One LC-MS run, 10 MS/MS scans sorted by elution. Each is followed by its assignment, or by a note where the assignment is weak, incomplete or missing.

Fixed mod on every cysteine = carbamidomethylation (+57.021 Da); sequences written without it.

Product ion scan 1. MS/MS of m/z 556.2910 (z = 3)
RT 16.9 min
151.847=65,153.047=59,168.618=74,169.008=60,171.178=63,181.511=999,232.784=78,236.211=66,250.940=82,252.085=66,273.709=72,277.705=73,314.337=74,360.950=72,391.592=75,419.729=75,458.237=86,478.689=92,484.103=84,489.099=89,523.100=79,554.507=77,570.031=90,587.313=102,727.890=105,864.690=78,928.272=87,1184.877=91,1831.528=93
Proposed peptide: none found

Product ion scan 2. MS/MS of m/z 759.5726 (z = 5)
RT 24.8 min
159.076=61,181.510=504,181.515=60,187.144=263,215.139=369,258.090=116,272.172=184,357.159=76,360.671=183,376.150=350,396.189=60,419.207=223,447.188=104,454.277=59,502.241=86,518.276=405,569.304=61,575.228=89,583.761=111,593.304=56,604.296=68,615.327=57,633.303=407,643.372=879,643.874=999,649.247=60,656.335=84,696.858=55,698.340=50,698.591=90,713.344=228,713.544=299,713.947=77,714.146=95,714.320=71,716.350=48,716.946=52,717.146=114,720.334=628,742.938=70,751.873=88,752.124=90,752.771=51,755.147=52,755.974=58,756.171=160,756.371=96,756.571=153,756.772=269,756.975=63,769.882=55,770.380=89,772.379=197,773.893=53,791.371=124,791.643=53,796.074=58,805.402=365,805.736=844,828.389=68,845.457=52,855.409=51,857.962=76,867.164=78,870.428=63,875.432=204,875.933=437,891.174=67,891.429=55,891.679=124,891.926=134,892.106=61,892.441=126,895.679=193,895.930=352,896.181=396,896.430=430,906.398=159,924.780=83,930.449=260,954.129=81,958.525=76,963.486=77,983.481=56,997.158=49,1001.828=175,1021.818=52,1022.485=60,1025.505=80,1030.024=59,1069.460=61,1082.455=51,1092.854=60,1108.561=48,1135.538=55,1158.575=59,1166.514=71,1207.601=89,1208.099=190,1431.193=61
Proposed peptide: not identified

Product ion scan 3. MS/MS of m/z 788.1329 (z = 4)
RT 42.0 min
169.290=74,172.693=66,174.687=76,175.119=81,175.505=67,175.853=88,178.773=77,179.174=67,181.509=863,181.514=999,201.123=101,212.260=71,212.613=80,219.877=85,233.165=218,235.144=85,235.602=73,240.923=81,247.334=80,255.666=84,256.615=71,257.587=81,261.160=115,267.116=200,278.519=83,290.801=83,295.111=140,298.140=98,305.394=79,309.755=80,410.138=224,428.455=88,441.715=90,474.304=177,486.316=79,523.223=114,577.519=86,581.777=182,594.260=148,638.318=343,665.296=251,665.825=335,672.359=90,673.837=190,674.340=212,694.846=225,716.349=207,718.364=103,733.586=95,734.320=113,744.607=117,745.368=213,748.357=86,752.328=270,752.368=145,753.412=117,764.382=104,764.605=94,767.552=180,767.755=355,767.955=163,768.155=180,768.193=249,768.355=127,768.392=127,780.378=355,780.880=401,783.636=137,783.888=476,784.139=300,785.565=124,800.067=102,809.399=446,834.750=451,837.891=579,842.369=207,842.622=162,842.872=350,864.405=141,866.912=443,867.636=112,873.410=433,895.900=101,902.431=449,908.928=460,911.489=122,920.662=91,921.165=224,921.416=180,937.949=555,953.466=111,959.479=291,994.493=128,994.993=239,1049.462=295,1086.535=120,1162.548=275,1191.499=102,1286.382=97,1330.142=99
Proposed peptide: unassigned

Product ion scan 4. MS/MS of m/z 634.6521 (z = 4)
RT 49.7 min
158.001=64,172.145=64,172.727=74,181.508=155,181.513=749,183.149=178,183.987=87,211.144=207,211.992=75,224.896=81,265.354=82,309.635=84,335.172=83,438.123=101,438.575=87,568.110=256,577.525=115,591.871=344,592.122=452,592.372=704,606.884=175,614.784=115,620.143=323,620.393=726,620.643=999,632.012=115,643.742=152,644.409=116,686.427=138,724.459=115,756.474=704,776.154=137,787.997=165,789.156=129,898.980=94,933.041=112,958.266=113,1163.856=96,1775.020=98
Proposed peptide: none found

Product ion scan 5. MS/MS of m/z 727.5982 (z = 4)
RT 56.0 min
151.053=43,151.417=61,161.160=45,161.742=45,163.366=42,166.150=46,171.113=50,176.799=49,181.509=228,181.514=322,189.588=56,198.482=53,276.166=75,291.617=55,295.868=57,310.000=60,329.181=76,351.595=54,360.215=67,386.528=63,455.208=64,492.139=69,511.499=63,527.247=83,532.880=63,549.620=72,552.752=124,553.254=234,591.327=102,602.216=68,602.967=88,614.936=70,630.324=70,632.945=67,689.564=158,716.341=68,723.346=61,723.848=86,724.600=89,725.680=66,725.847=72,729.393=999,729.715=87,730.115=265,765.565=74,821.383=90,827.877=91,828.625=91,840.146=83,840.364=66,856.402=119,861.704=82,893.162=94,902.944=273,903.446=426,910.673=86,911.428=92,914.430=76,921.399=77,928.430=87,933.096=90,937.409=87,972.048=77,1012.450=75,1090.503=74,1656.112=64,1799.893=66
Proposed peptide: not identified

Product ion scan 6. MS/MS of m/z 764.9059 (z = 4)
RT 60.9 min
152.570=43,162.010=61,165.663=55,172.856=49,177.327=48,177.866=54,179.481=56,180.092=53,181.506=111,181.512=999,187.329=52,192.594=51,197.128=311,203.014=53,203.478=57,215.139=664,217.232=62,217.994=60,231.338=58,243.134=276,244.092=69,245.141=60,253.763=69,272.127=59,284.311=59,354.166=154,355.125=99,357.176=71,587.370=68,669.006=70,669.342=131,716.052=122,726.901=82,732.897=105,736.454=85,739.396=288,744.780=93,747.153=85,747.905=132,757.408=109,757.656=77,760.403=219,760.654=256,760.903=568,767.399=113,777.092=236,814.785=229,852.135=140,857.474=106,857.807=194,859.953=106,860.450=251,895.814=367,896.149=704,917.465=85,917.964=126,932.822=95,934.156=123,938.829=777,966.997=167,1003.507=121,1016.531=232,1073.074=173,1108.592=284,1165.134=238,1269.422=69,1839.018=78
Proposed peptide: unassigned

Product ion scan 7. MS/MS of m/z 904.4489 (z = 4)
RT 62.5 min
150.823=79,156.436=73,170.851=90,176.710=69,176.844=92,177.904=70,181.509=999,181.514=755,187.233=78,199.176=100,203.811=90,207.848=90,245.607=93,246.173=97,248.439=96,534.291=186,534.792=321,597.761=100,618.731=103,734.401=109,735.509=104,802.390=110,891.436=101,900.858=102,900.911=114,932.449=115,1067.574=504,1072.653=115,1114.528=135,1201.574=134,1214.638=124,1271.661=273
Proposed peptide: QHDISVQGDHVPEPLQTFESVGFPPDILDEIR
Match confidence: about even
Peak labels:
y9 1067.57
y9++ 534.29
y10 +F 1214.64
y11 +G 1271.66
b17-H2O++ 932.45
b20-NH3++ 1114.53

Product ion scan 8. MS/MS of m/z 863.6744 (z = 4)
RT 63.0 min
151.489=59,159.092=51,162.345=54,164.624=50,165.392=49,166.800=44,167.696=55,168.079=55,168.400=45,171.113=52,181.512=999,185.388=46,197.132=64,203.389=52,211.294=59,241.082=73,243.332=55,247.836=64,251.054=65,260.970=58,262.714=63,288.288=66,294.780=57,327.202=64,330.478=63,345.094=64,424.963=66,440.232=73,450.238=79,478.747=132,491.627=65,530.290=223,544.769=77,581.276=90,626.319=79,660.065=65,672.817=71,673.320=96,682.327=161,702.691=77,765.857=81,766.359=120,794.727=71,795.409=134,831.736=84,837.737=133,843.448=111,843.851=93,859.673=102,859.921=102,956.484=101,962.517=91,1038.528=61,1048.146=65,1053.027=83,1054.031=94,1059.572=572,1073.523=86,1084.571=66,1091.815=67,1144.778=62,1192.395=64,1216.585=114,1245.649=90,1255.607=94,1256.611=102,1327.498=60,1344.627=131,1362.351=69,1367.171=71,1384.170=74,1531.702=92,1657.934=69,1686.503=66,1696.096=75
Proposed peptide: unknown

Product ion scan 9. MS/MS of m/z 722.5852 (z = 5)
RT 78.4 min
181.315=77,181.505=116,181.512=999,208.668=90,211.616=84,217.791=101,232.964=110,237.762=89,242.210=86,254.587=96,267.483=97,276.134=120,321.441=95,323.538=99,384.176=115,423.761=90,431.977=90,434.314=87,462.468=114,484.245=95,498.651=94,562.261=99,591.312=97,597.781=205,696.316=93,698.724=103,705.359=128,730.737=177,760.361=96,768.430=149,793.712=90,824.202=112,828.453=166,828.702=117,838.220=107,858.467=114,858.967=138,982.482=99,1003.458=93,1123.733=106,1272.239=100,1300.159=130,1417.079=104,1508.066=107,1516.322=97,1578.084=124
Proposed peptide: YHEVTHAGVEAIIFQVVLSLKSLADKAEGAEQR
Match confidence: about even
Peak labels:
y7 760.36
y16++ 858.47
b6++ 384.18
b10++ 562.26
b11++ +A 597.78
b28-H2O++ 1516.32
y16++ isotope 858.97

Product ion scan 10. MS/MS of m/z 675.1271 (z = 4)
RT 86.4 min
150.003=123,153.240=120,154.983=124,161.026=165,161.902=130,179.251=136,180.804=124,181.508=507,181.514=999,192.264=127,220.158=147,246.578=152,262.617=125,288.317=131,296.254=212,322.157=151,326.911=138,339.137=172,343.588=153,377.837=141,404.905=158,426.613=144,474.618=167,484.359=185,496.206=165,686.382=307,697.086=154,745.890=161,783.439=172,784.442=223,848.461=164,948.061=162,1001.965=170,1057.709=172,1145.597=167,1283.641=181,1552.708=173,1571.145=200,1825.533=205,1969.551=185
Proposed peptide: no peptide assigned

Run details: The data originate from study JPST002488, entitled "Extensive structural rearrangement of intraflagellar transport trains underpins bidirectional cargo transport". This one is from Chlamydomonas reinhardtii. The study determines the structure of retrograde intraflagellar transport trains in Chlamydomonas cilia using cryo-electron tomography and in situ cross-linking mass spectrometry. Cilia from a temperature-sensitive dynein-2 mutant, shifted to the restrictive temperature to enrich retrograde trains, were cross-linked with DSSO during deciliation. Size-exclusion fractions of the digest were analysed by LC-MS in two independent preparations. Sample details: strain: CC-4422 (dhc1b-3, mt+); genotype: dhc1b-3 temperature-sensitive dynein-2 heavy chain mutant; material: cilia; treatment: 34 °C for 10 hours, in situ DSSO cross-linking; medium: Tris-acetate-phosphate (TAP); extract: DSSO cross-linked peptides, size exclusion chromatography fraction; fraction: SEC A4. Proteolysis: trypsin. The mass spectrometer was Orbitrap Eclipse.